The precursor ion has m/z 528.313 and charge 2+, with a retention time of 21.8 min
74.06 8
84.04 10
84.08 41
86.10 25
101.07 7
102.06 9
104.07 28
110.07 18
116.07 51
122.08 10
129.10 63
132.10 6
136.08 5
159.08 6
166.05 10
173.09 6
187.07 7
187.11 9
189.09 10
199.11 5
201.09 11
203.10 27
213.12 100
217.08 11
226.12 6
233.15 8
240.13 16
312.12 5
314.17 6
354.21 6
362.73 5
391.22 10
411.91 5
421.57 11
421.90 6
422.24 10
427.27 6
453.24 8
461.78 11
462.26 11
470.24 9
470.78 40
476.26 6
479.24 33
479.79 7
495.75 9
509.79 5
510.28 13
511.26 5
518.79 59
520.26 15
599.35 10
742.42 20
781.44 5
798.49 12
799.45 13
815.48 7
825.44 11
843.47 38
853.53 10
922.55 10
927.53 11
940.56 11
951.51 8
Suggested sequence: KEKRPTISP 95%
Mods: none; Elemental formula: C46H82N14O14; Calculated monoisotopic mass: 1054.6135 Da; Explained intensity: 32%; Backbone bonds with an ion: 4 of 8; Taxon: Homo sapiens
What each peak is: 116.07 -> y1, 203.10 -> y2, 798.49 -> y7, 927.53 -> y8, 853.53 -> b7, 427.27 -> b7++, 940.56 -> b8, 470.78 -> b8++, 240.13 -> b2-H2O, 922.55 -> b8-H2O, 461.78 -> b8-H2O++, 462.26 -> b8-NH3++, 74.06 -> immonium T, 84.04 -> immonium E-H2O, 84.08 -> immonium K-NH3, 86.10 -> immonium L/I, 102.06 -> immonium E

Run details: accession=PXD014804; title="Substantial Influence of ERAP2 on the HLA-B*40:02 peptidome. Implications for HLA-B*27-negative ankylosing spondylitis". organism=Homo sapiens. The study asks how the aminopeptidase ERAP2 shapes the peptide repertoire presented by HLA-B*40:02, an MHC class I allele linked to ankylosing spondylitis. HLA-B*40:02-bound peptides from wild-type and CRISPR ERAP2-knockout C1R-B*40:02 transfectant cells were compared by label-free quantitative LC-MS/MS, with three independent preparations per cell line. Measurement was carried out with no protease digestion. Instrument: Q Exactive; fragmentation: HCD.